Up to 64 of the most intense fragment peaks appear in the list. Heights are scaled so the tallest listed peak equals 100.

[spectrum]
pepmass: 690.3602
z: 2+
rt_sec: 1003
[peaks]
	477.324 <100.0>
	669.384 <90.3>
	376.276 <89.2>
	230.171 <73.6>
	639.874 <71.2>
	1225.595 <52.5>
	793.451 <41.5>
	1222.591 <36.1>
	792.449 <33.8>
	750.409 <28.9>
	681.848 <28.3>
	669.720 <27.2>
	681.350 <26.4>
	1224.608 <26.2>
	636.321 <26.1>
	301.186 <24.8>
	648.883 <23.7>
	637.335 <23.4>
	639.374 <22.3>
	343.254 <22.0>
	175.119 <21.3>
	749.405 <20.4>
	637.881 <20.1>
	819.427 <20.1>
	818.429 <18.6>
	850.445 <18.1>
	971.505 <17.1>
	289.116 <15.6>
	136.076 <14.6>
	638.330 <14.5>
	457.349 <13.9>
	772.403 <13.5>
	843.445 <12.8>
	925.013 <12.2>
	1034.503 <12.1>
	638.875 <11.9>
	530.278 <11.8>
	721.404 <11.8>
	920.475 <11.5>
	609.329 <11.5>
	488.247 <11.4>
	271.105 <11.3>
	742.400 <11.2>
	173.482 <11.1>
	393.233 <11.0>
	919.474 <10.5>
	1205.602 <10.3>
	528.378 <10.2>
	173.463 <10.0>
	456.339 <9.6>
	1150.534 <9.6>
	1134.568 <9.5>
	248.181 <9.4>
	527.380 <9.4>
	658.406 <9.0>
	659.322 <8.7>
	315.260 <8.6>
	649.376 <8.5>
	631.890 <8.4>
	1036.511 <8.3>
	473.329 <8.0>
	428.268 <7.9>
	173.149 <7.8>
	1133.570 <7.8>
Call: (tmt)-NADELAQYAR (99%)
Mods: a TMT 6/10/11-plex tag on the N-terminus
Error: +1.1 ppm
Bond coverage: 8 of 9
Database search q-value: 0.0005
Taxon: Chlamydomonas reinhardtii
Measured neutral mass: 1378.706 Da
Order not shown by the fragments: A2-D3
Peak identities: y1 175.119, y6 721.404, y7 850.445, y9 1036.511, b3 530.278, b4 659.322, b5 772.403, b6 843.445, b7 971.505, b8 1134.568, b9 1205.602, prec-H2O(2+) 681.350, prec-NH3(2+) 681.848, imm. Y 136.076, tag ion 230.171

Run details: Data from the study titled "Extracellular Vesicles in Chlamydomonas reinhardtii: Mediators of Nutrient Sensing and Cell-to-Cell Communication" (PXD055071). Species: Chlamydomonas reinhardtii. Digest: trypsin. For these measurements the instrument was Orbitrap Fusion and fragmentation was done by HCD.